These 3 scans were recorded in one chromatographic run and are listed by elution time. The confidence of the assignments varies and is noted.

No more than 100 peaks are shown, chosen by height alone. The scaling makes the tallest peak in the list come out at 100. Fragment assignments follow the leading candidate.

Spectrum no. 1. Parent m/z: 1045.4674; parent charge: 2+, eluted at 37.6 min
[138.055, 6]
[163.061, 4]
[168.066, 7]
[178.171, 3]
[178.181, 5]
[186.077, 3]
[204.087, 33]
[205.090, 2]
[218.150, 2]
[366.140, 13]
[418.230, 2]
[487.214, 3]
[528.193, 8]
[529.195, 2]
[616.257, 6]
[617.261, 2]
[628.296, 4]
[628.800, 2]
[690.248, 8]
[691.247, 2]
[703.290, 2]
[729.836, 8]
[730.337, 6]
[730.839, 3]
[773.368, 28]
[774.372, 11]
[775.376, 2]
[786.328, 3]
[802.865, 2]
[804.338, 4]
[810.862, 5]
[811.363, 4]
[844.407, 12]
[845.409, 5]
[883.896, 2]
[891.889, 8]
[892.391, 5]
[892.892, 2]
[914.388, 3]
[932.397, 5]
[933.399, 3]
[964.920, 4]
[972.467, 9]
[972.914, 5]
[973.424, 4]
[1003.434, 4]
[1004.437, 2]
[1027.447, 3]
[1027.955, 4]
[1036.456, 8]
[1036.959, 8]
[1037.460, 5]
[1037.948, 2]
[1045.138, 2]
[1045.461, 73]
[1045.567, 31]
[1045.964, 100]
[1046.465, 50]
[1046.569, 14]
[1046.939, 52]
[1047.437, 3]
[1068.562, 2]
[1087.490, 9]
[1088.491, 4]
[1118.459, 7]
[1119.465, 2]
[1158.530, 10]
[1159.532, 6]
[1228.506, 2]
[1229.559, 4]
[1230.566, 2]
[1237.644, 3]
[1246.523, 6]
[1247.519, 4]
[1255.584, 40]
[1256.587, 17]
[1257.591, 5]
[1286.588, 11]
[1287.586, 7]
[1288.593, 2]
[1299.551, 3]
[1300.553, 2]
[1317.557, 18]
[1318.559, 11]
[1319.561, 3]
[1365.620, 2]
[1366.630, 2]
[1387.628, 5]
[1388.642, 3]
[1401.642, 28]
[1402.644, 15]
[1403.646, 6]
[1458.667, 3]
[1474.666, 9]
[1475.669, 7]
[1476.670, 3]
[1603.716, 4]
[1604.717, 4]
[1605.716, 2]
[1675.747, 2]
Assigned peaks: 218.150 -> y2+; 418.230 -> y4+; 773.368 -> y7+; 844.407 -> y8+; 972.467 -> y10+; 1087.490 -> y11+; 1158.530 -> y12+; 1229.559 -> y13+; 1286.588 -> y14+; 1387.628 -> y15+; 1474.666 -> y16+; 1603.716 -> y17+; 487.214 -> b6+; 616.257 -> b7+; 703.290 -> b8+; 804.338 -> b9+; 932.397 -> b11+; 1003.434 -> b12+; 1118.459 -> b13+; 1246.523 -> b15+; 1317.557 -> b16+; 972.914 -> y21-NH3++; 786.328 -> b9-H2O+; 914.388 -> b11-H2O+; 1228.506 -> b15-H2O+; 1299.551 -> b16-H2O+; 1036.456 -> precursor-H2O++; 1045.461 -> precursor++; 617.261 -> b7+ isotope; 774.372 -> y7+ isotope; 775.376 -> y7+ 2nd isotope; 845.409 -> y8+ isotope; 933.399 -> b11+ isotope; 973.424 -> y21-NH3++ isotope; 1004.437 -> b12+ isotope; 1036.959 -> precursor-H2O++ isotope; 1037.460 -> precursor-H2O++ 2nd isotope; 1045.964 -> precursor++ isotope; 1046.465 -> precursor++ 2nd isotope; 1088.491 -> y11+ isotope; 1119.465 -> b13+ isotope; 1159.532 -> y12+ isotope; 1230.566 -> y13+ isotope; 1247.519 -> b15+ isotope; 1287.586 -> y14+ isotope; 1288.593 -> y14+ 2nd isotope; 1300.553 -> b16-H2O+ isotope; 1318.559 -> b16+ isotope; 1319.561 -> b16+ 2nd isotope; 1388.642 -> y15+ isotope; 1475.669 -> y16+ isotope; 1476.670 -> y16+ 2nd isotope; 1604.717 -> y17+ isotope; 1605.716 -> y17+ 2nd isotope
Call: AGEASAESTGAADGAAPEEGE[Methyl]AK, fair; alternatively AGEASAESTGAADGAAPEE[Methyl]GEAK, speculative
Positional isomers that this scan does not fully resolve.
Protein: Brain acid soluble protein 1 (Basp1, Q91XV3)
Taxon: Mus musculus

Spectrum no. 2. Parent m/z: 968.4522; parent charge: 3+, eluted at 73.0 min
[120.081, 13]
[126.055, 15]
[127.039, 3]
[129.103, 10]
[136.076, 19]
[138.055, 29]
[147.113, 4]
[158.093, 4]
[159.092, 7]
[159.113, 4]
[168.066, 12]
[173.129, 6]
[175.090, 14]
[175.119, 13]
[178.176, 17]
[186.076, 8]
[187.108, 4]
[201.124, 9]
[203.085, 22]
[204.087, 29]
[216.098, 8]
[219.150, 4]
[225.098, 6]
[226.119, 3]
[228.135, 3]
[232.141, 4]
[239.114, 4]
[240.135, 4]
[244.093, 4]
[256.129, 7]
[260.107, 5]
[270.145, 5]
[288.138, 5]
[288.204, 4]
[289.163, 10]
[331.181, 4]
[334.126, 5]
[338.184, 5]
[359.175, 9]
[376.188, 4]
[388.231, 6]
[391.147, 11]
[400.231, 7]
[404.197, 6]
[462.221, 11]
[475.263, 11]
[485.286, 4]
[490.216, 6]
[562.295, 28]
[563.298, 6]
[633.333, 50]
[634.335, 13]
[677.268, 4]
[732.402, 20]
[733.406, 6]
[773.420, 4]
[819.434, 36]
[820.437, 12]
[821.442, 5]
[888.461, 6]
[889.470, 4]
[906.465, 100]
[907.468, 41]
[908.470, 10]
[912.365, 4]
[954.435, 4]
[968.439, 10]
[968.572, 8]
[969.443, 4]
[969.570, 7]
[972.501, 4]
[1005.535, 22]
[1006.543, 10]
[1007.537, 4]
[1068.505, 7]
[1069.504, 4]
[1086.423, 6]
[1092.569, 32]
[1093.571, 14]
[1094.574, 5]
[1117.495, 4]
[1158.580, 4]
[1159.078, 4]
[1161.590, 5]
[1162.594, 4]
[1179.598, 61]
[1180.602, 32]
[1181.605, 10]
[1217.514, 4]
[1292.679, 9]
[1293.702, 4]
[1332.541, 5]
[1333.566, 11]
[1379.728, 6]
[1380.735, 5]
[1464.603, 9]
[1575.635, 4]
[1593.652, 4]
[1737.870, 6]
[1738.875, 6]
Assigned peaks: 175.119 -> y1+; 232.141 -> y2+; 289.163 -> y3+; 388.231 -> y4+; 475.263 -> y5+; 562.295 -> y6+; 633.333 -> y7+; 732.402 -> y8+; 819.434 -> y9+; 906.465 -> y10+; 1005.535 -> y11+; 1092.569 -> y12+; 1179.598 -> y13+; 1292.679 -> y14+; 1737.870 -> y19+; 203.085 -> b2+; 334.126 -> b3+; 391.147 -> b4+; 490.216 -> b5+; 158.093 -> y1-NH3+; 888.461 -> y10-H2O+; 1161.590 -> y13-H2O+; 1158.580 -> y25-H3PO4++; 1068.505 -> b11-H3PO4+; 1332.541 -> b13-H2O+; 1593.652 -> b16-H2O+; 175.090 -> a2+; 462.221 -> a5+; 159.113 -> VS-CO internal; 173.129 -> SI-CO internal; 187.108 -> VS internal; 201.124 -> SI internal; 239.114 -> TH internal; 260.107 -> AMG internal; 288.138 -> MGV internal; 359.175 -> AMGV internal; 563.298 -> y6+ isotope; 634.335 -> y7+ isotope; 733.406 -> y8+ isotope; 820.437 -> y9+ isotope; 821.442 -> y9+ 2nd isotope; 889.470 -> y10-H2O+ isotope; 907.468 -> y10+ isotope; 908.470 -> y10+ 2nd isotope; 1006.543 -> y11+ isotope; 1007.537 -> y11+ 2nd isotope; 1069.504 -> b11-H3PO4+ isotope; 1093.571 -> y12+ isotope; 1094.574 -> y12+ 2nd isotope; 1159.078 -> y25-H3PO4++ isotope; 1162.594 -> y13-H2O+ isotope; 1180.602 -> y13+ isotope; 1181.605 -> y13+ 2nd isotope; 1738.875 -> y19+ isotope
Call: MAMGVSALTHS[Phospho]PSSSSISSVSSVASSVGGR, tentative; alternatively MAMGVS[Phospho]ALTHSPSSSSISSVSSVASSVGGR, speculative; alternatively MAMGVSALT[Phospho]HSPSSSSISSVSSVASSVGGR, speculative
Positional isomers that this scan does not fully resolve.

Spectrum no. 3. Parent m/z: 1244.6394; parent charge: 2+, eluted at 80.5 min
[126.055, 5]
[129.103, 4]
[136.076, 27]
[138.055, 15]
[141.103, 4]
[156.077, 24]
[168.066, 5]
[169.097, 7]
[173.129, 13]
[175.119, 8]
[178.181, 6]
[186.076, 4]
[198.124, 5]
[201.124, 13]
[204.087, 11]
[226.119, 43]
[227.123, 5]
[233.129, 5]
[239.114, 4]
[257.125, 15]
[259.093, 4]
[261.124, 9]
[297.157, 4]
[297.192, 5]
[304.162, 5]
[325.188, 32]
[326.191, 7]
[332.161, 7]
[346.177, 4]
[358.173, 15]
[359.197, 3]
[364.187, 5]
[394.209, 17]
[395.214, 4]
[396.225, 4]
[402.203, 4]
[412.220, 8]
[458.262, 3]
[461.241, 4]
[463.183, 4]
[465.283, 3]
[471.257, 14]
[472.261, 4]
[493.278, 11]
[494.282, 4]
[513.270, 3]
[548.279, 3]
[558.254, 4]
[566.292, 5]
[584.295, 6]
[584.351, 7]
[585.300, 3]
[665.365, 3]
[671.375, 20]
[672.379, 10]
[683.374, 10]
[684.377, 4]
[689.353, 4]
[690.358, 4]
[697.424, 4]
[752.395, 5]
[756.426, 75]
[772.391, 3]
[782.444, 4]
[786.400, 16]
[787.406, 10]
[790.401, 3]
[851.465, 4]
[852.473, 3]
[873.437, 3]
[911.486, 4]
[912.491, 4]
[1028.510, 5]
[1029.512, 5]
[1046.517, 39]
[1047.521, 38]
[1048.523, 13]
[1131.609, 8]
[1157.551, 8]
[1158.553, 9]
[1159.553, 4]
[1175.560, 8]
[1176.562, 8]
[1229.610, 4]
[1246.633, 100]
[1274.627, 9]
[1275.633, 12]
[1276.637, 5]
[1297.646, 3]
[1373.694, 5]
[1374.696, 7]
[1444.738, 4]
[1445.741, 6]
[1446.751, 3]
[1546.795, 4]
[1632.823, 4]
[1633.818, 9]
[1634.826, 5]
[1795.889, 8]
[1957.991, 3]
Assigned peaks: 175.119 -> y1+; 304.162 -> y2+; 548.279 -> y4+; 873.437 -> y7+; 201.124 -> b2+; 458.262 -> b5+; 173.129 -> a2+
Call: LSSVASTDVLATVLEEMPPFPER, tentative

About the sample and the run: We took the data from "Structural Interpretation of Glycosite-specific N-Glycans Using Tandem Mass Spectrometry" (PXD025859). Sample conditions: organism: Mus musculus; material: brain; treatment: hexosaminidase. Digest: trypsin. The fragmentation method was HCD, and the measurements were made on Orbitrap Fusion Lumos.